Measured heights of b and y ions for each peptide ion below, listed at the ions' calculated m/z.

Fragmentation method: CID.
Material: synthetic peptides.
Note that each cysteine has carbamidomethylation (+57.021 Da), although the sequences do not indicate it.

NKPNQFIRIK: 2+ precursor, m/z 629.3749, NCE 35
243.145	8	b2
260.197	5	y2
340.198	2	b3
365.188	1	b6++
416.298	10	y3
454.241	2	b4
499.780	13	b8++
508.306	36	y8++
529.382	6	y4
556.322	17	b9++
572.353	21	y9++
582.299	8	b5
676.450	6	y5
729.368	3	b6
804.509	5	y6
842.452	6	b7
918.552	3	y7
998.553	15	b8
1015.605	100	y8
1111.637	12	b9

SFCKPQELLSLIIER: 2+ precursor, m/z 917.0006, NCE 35
304.162	1	y2
395.138	6	b3
417.246	3	y3
422.269	1	y7++
439.197	1	b7++
523.233	1	b4
530.330	4	y4
543.332	1	y9++
552.281	1	b9++
595.797	1	b10++
607.361	1	y10++
620.286	1	b5
643.414	3	y5
652.339	1	b11++
655.888	2	y11++
708.881	1	b12++
719.935	13	y12++
730.446	10	y6
748.345	1	b6
765.423	1	b13++
799.950	14	y13++
843.530	8	y7
873.485	2	y14++
877.387	3	b7
956.614	8	y8
990.471	3	b8
1085.656	4	y9
1103.555	4	b9
1190.587	1	b10
1213.715	3	y10
1303.672	2	b11
1310.768	100	y11
1416.755	3	b12
1438.863	4	y12
1529.840	1	b13
1598.893	1	y13
1658.882	2	b14

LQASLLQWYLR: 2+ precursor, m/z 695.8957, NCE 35
242.150	22	b2
288.203	15	y2
313.187	11	b3
383.206	3	y5++
400.219	5	b4
439.748	1	y6++
451.266	35	y3
496.290	9	y7++
513.303	16	b5
539.806	1	y8++
575.324	3	y9++
626.387	19	b6
637.346	52	y4
639.354	10	y10++
754.446	19	b7
765.404	63	y5
878.488	75	y6
940.525	19	b8
991.572	21	y7
1078.604	43	y8
1103.588	13	b9
1149.641	100	y9
1216.672	16	b10
1277.700	1	y10

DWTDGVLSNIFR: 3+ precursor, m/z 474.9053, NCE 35
175.119	8	y1
218.139	1	y3++
275.161	7	y4++
302.114	78	b2
318.677	2	y5++
322.187	9	y2
375.219	10	y6++
403.161	11	b3
424.753	5	y7++
435.271	13	y3
453.264	18	y8++
510.777	19	y9++
518.188	4	b4
549.314	5	y4
561.301	100	y10++
575.210	8	b5
636.346	12	y5
654.341	7	y11++
674.278	15	b6
749.430	11	y6
787.362	1	b7
848.499	1	y7
905.520	1	y8
1101.521	1	b10

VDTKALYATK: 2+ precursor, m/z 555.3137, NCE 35
215.103	2	b2
248.160	2	y2
258.145	1	b5++
298.176	1	y5++
316.150	1	b3
319.198	2	y3
333.695	1	y6++
396.219	1	b7++
397.742	2	y7++
431.737	1	b8++
444.245	1	b4
448.266	100	y8++
482.261	7	y4
505.779	13	y9++
515.282	2	b5
595.345	7	y5
628.366	3	b6
666.382	28	y6
791.430	2	b7
794.477	4	y7
862.467	3	b8
895.525	7	y8
963.515	3	b9
1010.552	1	y9

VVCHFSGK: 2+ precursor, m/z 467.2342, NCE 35
147.113	1	y1
199.144	13	b2
204.134	2	y2
288.150	1	y5++
291.166	7	y3
359.175	15	b3
368.166	47	y6++
394.181	1	b7++
417.700	30	y7++
438.235	11	y4
496.234	5	b4
575.294	20	y5
643.302	5	b5
730.334	4	b6
735.324	100	y6
787.356	3	b7
834.393	7	y7

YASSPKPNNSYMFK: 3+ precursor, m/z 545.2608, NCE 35
213.114	1	y3++
235.108	11	b2
294.181	1	y2
322.140	1	b3
338.162	1	y5++
366.190	1	b7++
395.184	1	y6++
409.172	2	b4
423.211	1	b8++
425.222	1	y3
452.205	2	y7++
480.233	1	b9++
500.731	2	y8++
506.225	1	b5
523.749	3	b10++
564.779	1	y9++
588.285	1	y4
605.280	1	b11++
613.305	16	y10++
634.320	1	b6
656.821	9	y11++
670.801	1	b12++
675.317	1	y5
700.337	100	y12++
731.372	1	b7
735.856	11	y13++
744.335	1	b13++
789.360	1	y6
845.415	1	b8
903.403	1	y7
959.458	1	b9
1000.456	1	y8
1046.490	1	b10
1225.603	1	y10

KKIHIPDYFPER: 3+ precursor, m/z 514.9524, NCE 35
175.119	7	y1
201.111	2	y3++
254.174	1	b4++
257.197	2	b2
274.645	3	y4++
304.162	3	y2
310.716	18	b5++
356.177	2	y5++
359.242	4	b6++
370.281	5	b3
401.214	26	y3
416.756	17	b7++
462.217	100	y7++
498.287	21	b8++
507.340	14	b4
518.759	1	y8++
548.283	13	y4
571.821	11	b9++
587.288	9	y9++
620.348	53	b10++
620.424	53	b5
643.830	16	y10++
684.869	7	b11++
707.878	33	y11++
711.346	22	y5
717.477	2	b6
826.373	7	y6
832.504	1	b7
923.426	22	y7
995.567	1	b8
1036.510	1	y8
1142.636	1	b9
1173.569	1	y9
1239.688	1	b10
1286.653	1	y10

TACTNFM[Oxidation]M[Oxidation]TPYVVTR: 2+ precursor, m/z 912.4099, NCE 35
276.167	14	y2
333.123	2	b3
375.235	53	y3
418.237	1	y7++
434.170	3	b4
474.303	21	y4
548.213	3	b5
565.273	1	y9++
637.367	5	y5
638.807	2	y10++
695.282	10	b6
734.420	100	y6
826.367	76	y13++
835.467	31	y7
842.317	6	b7
982.503	38	y8
989.353	6	b8
1090.400	20	b9
1129.538	39	y9
1187.453	1	b10
1276.606	26	y10
1350.516	8	b11
1390.649	15	y11
1449.585	25	b12
1491.697	11	y12
1548.653	17	b13
1649.701	5	b14
1651.728	3	y13